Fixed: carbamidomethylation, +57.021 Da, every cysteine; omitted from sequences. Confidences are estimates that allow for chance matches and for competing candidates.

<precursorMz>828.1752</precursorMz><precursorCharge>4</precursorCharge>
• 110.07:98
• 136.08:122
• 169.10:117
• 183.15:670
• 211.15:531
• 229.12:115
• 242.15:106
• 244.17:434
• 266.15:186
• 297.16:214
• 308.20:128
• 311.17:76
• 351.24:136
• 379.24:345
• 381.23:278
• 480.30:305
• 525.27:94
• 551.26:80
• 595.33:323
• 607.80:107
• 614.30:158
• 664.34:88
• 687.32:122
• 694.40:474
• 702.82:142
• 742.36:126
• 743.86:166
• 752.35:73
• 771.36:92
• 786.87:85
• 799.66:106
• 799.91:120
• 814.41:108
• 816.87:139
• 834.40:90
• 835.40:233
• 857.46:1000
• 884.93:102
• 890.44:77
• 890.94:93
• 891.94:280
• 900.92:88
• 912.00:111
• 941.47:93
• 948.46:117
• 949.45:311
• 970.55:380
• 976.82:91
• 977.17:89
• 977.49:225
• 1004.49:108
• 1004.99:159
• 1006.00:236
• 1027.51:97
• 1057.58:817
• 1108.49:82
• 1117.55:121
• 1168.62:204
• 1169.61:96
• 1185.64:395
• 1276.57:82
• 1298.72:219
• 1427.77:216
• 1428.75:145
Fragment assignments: y2 (244.17), y3 (381.23), y4 (480.30), y5 (595.33), y6 (694.40), y7 (857.46), y8 (970.55), y9 (1057.58), y10 (1185.64), y11 (1298.72), y12 (1427.77), y16 2+ (912.00), y30 4+ (799.91), b2 (211.15), b3 (308.20), b4 (379.24), b13 2+ (607.80), b14 2+ (664.34), y10-NH3 (1168.62), a2 (183.15), a4 (351.24), internal PA (169.10), internal VE (229.12), internal LQ (242.15), internal PPA (266.15), internal PAQ (297.16), internal PAQVE (525.27), imm(H) (110.07), imm(Y) (136.08)
Match: LPPAPGPGESSHSICPAQVELQSLYVDVHPK
Posterior probability: 99%
Next best: none close
Monoisotopic mass: 3308.6500 Da | Mass error: +6.6 ppm | Explained intensity: 65% | Bond coverage: 18 of 30 | Organism: Homo sapiens

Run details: The sample was obtained from Homo sapiens. Digestion protease: trypsin. The peptide ions were fragmented by HCD.